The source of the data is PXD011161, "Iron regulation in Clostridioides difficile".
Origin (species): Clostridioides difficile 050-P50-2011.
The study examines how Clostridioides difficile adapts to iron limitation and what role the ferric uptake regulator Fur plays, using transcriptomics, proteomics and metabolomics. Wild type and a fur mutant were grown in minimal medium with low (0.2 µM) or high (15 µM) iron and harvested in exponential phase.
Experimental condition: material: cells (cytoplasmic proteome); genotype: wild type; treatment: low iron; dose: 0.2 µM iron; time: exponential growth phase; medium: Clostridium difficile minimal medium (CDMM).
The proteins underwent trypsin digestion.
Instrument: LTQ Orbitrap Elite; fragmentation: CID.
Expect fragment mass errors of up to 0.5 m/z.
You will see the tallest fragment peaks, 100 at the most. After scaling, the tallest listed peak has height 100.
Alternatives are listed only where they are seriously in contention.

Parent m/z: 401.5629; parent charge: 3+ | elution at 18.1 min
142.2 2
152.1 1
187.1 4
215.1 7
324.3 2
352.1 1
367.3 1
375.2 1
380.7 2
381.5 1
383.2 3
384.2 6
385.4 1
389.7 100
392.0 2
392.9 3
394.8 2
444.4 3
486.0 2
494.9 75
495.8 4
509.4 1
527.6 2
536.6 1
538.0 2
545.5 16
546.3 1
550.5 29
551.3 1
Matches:
- LTTVVQDNKGK (prob. 0.90)
PTMs: none
Formula: C51H91N15O18
Theoretical neutral mass: 1201.6667 Da
Intensity explained: 37%
Bonds covered: 4 of 10
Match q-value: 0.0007
Precursor neutral mass: 1201.667 Da
Matched peaks: {"b2": 215.1, "y7++": 394.8, "y8++": 444.4, "y9++": 494.9, "y10++": 545.5}